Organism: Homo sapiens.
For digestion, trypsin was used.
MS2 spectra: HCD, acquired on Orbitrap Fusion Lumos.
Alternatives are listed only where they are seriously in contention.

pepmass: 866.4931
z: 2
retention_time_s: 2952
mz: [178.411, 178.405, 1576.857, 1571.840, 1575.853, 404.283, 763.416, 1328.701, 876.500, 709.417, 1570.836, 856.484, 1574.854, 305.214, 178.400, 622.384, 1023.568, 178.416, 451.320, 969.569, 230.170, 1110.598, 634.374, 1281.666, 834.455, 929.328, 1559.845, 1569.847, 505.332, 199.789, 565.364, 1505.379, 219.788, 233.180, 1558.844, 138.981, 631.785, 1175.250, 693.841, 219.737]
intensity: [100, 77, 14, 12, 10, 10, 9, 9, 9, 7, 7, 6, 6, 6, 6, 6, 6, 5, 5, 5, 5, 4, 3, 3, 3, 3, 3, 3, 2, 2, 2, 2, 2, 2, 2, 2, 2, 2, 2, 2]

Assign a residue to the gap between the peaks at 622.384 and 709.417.
The separation is 87.033, consistent with serine (S) at residue mass 87.032.

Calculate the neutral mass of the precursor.
Mass (neutral) 1730.972 Da, computed as (m/z − 1.00728) × 2.

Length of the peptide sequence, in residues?
Its length is 10 residues.

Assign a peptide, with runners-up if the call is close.
(+304.21)-VTEELFSGNK(+304.21)
Certainty: 99%
Competing matches: none found

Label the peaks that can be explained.
451.320 is y1; 565.364 is y2; 622.384 is y3; 709.417 is y4; 856.484 is y5; 969.569 is y6; 1328.701 is y9; 404.283 is b1; 505.332 is b2; 634.374 is b3; 763.416 is b4; 876.500 is b5; 1023.568 is b6; 1110.598 is b7; 1281.666 is b9; 305.214 is whole tag

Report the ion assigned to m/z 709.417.
Peak at m/z 709.417, assigned y4: the last 4 residues (SGNK), charge 1+.